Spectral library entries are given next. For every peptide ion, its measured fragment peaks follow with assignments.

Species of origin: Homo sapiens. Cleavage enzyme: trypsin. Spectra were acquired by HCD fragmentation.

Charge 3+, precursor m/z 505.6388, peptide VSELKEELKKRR
102.0554, 11 = E immonium
110.0717, 7
112.0873, 4 = R-NH3 immonium
129.1025, 62
130.0864, 4
141.1024, 4
147.1129, 4
159.1129, 24 = a2+
169.0973, 9 = b2-H2O+
175.1191, 23 = y1+
187.1079, 19 = b2+
189.0871, 4 = SE-CO internal
199.0715, 4 = SE-H2O internal
215.1392, 4
217.0821, 7 = SE internal
226.1551, 4
240.1344, 4
298.1399, 13 = b3-H2O+
316.1505, 7 = b3+
350.7509, 12 = y5++
400.5915, 8 = y9+++
415.2724, 6 = y6++
437.6022, 19
443.6058, 6 = y10+++
466.6128, 4
472.6165, 79 = y11+++
479.7938, 15 = y7++
499.6356, 11 = precursor-H2O+++
499.9683, 13 = precursor-NH3+++
500.7742, 4
543.8412, 33 = y8++
591.8707, 4 = y9-NH3++
600.3834, 40 = y9++
655.9006, 6 = y10-H2O++
656.3975, 6 = y10-NH3++
664.9047, 49 = y10++
699.4161, 5 = y11-H2O++
699.9108, 10 = y11-NH3++
708.4205, 100 = y11++
713.4131, 4
ID confidence: 99%